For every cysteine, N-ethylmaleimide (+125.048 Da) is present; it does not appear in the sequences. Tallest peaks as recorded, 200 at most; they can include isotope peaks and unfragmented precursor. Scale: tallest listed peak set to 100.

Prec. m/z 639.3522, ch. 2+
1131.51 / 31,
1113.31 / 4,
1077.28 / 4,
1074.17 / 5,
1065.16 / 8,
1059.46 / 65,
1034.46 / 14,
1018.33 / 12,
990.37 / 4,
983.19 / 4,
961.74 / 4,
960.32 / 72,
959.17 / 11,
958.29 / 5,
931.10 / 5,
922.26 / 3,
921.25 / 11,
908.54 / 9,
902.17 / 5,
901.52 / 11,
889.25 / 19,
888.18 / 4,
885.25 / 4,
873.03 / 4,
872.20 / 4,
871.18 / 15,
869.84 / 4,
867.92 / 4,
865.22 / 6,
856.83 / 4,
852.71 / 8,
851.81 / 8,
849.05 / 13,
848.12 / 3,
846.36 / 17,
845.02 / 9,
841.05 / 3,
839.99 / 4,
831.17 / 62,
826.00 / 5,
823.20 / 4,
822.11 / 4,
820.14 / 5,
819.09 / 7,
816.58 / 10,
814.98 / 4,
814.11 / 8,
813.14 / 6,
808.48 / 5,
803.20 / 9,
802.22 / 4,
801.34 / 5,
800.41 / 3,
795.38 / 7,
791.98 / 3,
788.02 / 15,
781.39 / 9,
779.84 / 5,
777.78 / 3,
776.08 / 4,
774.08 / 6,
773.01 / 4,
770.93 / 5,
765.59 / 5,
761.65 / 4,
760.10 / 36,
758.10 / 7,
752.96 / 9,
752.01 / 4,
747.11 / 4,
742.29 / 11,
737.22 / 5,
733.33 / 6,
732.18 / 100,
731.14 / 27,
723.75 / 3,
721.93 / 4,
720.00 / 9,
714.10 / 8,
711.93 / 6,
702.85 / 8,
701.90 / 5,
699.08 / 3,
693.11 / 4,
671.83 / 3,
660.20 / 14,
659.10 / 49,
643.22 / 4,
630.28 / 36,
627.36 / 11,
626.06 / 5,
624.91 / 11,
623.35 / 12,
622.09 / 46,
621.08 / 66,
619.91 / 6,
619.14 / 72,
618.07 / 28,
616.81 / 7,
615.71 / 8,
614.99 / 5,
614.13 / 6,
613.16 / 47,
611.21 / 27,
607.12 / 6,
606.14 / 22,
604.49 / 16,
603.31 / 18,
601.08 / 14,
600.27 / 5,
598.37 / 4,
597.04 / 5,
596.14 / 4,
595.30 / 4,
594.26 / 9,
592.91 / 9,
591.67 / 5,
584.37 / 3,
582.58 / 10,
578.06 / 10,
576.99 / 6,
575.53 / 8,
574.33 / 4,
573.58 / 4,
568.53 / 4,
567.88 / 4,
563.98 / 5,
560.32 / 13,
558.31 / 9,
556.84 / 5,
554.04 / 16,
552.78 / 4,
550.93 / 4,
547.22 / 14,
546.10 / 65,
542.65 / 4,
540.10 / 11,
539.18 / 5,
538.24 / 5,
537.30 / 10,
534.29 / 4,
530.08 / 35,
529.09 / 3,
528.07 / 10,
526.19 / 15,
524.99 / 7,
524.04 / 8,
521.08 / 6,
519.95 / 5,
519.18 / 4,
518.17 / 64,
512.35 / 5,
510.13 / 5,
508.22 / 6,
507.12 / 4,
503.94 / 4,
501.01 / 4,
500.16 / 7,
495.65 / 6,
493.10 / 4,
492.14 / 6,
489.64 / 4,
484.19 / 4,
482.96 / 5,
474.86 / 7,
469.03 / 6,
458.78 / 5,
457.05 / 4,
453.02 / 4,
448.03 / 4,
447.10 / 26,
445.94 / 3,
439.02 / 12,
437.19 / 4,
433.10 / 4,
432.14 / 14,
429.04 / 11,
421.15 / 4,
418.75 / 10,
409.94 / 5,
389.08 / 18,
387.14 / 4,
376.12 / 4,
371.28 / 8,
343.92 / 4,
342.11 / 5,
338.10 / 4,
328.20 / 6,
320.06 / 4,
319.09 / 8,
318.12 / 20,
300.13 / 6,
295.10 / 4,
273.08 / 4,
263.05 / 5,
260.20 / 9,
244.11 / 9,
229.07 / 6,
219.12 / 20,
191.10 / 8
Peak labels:
m/z 219.12: b2+
m/z 260.20: y2+
m/z 318.12: b3+
m/z 389.08: y3+
m/z 429.04: b4-H2O+
m/z 447.10: b4+
m/z 448.03: b4+ isotope
m/z 518.17: y4+
m/z 519.18: y4+ isotope
m/z 528.07: b5-H2O+
m/z 529.09: b5-H2O+ isotope
m/z 530.08: y9++
m/z 546.10: b5+
m/z 547.22: b5+ isotope
m/z 619.14: y5+
m/z 630.28: precursor-H2O++
m/z 659.10: b6+
m/z 660.20: b6+ isotope
m/z 732.18: y6+
m/z 733.33: y6+ isotope
m/z 742.29: b7-H2O+
m/z 760.10: b7+
m/z 831.17: y7+
m/z 871.18: b8-H2O+
m/z 872.20: b8-H2O+ isotope
m/z 889.25: b8+
m/z 960.32: y8+
m/z 1018.33: b9+
m/z 1059.46: y9+
m/z 1131.51: b10+
Matches:
- AFVEVITEELK | 99%
Calculated monoisotopic mass: 1276.6915 Da
Bonds covered: 9 of 10
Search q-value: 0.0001

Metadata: Digestion of the proteins employed trypsin. Run on Orbitrap Fusion Lumos, fragmented with CID. Expect fragment mass errors of up to 0.5 m/z.